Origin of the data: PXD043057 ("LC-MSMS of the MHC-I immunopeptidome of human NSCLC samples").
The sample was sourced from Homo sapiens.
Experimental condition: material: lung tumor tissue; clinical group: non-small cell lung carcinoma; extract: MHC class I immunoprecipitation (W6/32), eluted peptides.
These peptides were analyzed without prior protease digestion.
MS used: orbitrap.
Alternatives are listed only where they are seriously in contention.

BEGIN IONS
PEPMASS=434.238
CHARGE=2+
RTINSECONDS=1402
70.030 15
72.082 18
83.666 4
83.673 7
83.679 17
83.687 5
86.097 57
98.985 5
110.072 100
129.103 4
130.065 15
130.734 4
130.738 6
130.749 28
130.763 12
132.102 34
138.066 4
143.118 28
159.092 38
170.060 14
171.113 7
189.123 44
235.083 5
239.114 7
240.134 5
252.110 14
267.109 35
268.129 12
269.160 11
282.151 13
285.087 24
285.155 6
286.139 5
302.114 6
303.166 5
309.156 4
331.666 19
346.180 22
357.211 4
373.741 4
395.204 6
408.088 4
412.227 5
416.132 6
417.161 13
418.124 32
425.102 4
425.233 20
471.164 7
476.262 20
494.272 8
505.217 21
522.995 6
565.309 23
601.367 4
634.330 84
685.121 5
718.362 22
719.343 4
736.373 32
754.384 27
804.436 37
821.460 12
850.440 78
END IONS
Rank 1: HEKVANGL (prob. 0.99)
Molecular formula: C37H62N12O12 | Theoretical neutral mass: 866.4610 Da | Species: Homo sapiens | Residues whose order the peaks leave open: H1-E2
Ions assigned: 72.082: imm. V, 86.097: imm. L/I, 110.072: imm. H, 132.102: y1, 171.113: y2-H2O, 189.123: y2, 239.114: a2, 267.109: b2, 285.155: y3-H2O, 286.139: y3-NH3, 303.166: y3, 331.666: b6-NH3^2, 357.211: int(EKV), 395.204: b3, 425.233: parent-H2O^2, 476.262: b4-H2O, 494.272: b4, 565.309: b5, 601.367: y6, 718.362: b7-H2O, 719.343: b7-NH3, 736.373: b7